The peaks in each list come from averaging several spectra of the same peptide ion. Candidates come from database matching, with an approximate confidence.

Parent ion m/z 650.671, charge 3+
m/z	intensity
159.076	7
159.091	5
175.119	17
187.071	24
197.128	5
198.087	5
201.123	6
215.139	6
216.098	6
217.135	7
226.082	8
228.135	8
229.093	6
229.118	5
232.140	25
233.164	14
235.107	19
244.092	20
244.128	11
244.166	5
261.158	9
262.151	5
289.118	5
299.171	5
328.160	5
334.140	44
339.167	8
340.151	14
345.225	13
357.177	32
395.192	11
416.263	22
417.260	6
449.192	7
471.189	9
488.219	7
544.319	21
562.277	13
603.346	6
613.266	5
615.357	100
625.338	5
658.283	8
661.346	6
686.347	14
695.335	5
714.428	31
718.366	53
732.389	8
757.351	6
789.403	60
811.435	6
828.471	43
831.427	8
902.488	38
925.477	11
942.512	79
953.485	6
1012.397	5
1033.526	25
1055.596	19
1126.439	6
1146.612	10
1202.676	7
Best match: M(+15.99)DNRSKFLNNVAQALGR
Estimated probability: 0.99
PTMs: oxidation on M1; Formula: C81H136N28O26S
Annotation:
159.076	7	unassigned
159.091	5	unassigned
175.119	17	y1
187.071	24	unassigned
197.128	5	unassigned
198.087	5	unassigned
201.123	6	unassigned
215.139	6	unassigned
216.098	6	unassigned
217.135	7	unassigned
226.082	8	unassigned
228.135	8	unassigned
229.093	6	unassigned
229.118	5	unassigned
232.140	25	y2
233.164	14	unassigned
235.107	19	unassigned
244.092	20	unassigned
244.128	11	unassigned
244.166	5	unassigned
261.158	9	unassigned
262.151	5	unassigned
289.118	5	unassigned
299.171	5	internal VAQ
328.160	5	internal NNV
334.140	44	unassigned
339.167	8	unassigned
340.151	14	unassigned
345.225	13	y3
357.177	32	unassigned
395.192	11	unassigned
416.263	22	y4
417.260	6	y4 isotope
449.192	7	unassigned
471.189	9	unassigned
488.219	7	unassigned
544.319	21	y5
562.277	13	unassigned
603.346	6	unassigned
613.266	5	unassigned
615.357	100	y6
625.338	5	unassigned
658.283	8	unassigned
661.346	6	unassigned
686.347	14	unassigned
695.335	5	b12-NH3++
714.428	31	y7
718.366	53	unassigned
732.389	8	unassigned
757.351	6	unassigned
789.403	60	unassigned
811.435	6	y8-NH3
828.471	43	y8
831.427	8	unassigned
902.488	38	unassigned
925.477	11	y9-NH3
942.512	79	y9
953.485	6	unassigned
1012.397	5	unassigned
1033.526	25	unassigned
1055.596	19	y10
1126.439	6	unassigned
1146.612	10	unassigned
1202.676	7	y11

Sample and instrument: The biological source of the sample is Escherichia coli. The experiment used HCD for fragmentation.